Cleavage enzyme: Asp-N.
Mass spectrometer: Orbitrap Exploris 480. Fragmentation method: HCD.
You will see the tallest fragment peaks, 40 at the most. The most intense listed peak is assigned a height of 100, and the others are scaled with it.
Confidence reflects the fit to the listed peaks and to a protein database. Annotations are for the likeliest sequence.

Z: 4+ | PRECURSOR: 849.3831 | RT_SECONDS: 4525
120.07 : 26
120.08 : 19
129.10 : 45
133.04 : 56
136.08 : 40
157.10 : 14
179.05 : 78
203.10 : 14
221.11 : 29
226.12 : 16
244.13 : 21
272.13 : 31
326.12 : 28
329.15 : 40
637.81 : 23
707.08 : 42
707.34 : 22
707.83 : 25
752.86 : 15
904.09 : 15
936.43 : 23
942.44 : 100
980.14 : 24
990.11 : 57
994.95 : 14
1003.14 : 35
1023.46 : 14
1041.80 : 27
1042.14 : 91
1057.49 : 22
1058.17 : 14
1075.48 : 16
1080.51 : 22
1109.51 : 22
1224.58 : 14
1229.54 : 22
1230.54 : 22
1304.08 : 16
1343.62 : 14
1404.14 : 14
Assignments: 120.08 -> imm(F); 133.04 -> imm(C(cam)); 136.08 -> imm(Y); 179.05 -> y1; 244.13 -> a3; 272.13 -> b3; 326.12 -> y2; 329.15 -> b4; 936.43 -> y23(3+); 994.95 -> y16(2+); 1041.80 -> y26(3+); 1042.14 -> y26(3+) iso1; 1229.54 -> y10; 1230.54 -> y10 iso1; 1304.08 -> y21(2+); 1404.14 -> y23(2+)
Rank 1: DGVGVC(cam)TVC(cam)AKVC(cam)HKDHEISYAKYGSFFC(cam)
Confidence: 90%
PTMs: carbamidomethylation on C6, carbamidomethylation on C9, carbamidomethylation on C13 and carbamidomethylation on C29
Intensity explained: 46%
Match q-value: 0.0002
Order not shown by the fragments: D1-V3, V5-C6, T7-V8, C9-C13, H14-I19, S20-F27